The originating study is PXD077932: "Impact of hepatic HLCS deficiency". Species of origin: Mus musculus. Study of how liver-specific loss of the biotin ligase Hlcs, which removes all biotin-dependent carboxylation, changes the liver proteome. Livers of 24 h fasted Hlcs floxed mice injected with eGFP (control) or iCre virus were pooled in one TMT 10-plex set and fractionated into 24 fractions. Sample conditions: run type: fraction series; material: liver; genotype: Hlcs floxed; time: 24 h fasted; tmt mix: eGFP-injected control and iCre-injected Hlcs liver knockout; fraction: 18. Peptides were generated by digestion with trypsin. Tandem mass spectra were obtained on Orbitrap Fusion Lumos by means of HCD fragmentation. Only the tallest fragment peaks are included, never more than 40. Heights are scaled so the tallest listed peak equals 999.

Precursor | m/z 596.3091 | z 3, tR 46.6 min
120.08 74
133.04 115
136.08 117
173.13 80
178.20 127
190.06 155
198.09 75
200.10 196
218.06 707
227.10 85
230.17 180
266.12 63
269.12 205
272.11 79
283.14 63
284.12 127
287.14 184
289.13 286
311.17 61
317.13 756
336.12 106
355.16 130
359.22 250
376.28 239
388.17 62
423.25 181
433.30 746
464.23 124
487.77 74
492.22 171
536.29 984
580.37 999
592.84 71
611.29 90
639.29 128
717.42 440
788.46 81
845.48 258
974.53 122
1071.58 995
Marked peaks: 376.28 y1 +K[TMT6plex]; 433.30 y2 +G; 580.37 y3 +F; 717.42 y4 +H; 359.22 y4 2+; 788.46 y5 +A; 845.48 y6 +G; 423.25 y6 2+; 974.53 y7 +E; 487.77 y7 2+; 1071.58 y8 +P; 536.29 y8 2+; 592.84 y9 2+ +I; 218.06 b2 +C[Carbamidomethyl]G; 317.13 b3 +V; 388.17 b4 +A; 133.04 a1; 190.06 a2; 289.13 a3; 200.10 int(AQ); 227.10 int(PE); 266.12 int(GAH); 269.12 int(AQS-H2O); 284.12 int(PEG); 287.14 int(AQS); 355.16 int(PEGA); 492.22 int(PEGAH); 639.29 int(PEGAHF); 120.08 imm(F); 230.17 cleaved tag
Sequences that fit:
1) C[Carbamidomethyl]GVAQSIPEGAHFGK[TMT6plex] (99%)
Elemental formula: C75[13C]4H124N21[15N]O23S
Calculated mass: 1785.9035 Da
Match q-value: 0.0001
Source protein: Scavenger receptor cysteine-rich type 1 protein M130 (Cd163, Q2VLH6)
Protein's organism: Mus musculus
Measured neutral mass: 1785.905 Da
Order taken from the database: C1-G2, Q5-S6